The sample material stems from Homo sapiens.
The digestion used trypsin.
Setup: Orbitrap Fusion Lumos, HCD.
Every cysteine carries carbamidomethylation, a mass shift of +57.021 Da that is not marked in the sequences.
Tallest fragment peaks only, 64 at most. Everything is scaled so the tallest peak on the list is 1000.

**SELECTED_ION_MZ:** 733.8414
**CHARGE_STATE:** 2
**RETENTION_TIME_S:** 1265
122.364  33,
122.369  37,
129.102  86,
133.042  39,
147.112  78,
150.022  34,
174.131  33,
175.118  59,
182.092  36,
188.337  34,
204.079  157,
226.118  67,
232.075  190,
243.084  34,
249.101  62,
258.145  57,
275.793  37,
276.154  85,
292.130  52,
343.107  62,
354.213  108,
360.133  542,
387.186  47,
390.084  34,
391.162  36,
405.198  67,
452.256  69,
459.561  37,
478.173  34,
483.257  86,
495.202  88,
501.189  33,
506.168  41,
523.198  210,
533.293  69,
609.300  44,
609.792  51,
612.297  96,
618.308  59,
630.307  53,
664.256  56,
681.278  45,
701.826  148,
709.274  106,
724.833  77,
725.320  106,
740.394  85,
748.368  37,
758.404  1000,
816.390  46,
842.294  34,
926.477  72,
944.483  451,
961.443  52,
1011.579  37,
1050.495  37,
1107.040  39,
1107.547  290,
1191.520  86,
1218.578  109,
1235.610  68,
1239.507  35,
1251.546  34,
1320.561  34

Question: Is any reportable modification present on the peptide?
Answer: No, nothing to report.

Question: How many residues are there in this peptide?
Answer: The peptide has 11 residues.

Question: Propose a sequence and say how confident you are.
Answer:
  CAQYWPQKEEK	confident, 99%

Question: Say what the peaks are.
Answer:
* 758.404 = y6+
* 360.133 = b3+
* 944.483 = y7+
* 1107.547 = y8+
* 523.198 = b4+
* 232.075 = b2+
* 204.079 = a2+
* 1218.578 = y9-NH3+
* 354.213 = int(PQK)
* 709.274 = b5+
* 725.320 = prec-NH3++
* 612.297 = int(PQKEE)
* 495.202 = a4+
* 1191.520 = b9+
* 483.257 = int(PQKE)
* 129.102 = y1-H2O+
* 740.394 = y6-H2O+
* 276.154 = y2+
* 147.112 = y1+
* 724.833 = prec-H2O++
* 926.477 = y7-H2O+
* 533.293 = y4+
* 1235.610 = y9+
* 405.198 = y3+
* 226.118 = int(PQ)
* 343.107 = b3-NH3+
* 618.308 = y9++
* 258.145 = y2-H2O+
* 292.130 = int(QY)
* 609.792 = y9-NH3++
* 387.186 = y3-H2O+
* 681.278 = a5+
* 609.300 = y9-H2O++
* 506.168 = b4-NH3+
* 133.042 = a1+
* 1320.561 = b10+

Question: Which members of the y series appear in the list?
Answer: y1, y2, y3, y4, y6, y7, y8 and y9.

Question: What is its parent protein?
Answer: Tyrosine-protein phosphatase non-receptor type 1 (PTPN1, P18031), residues 121 to 131.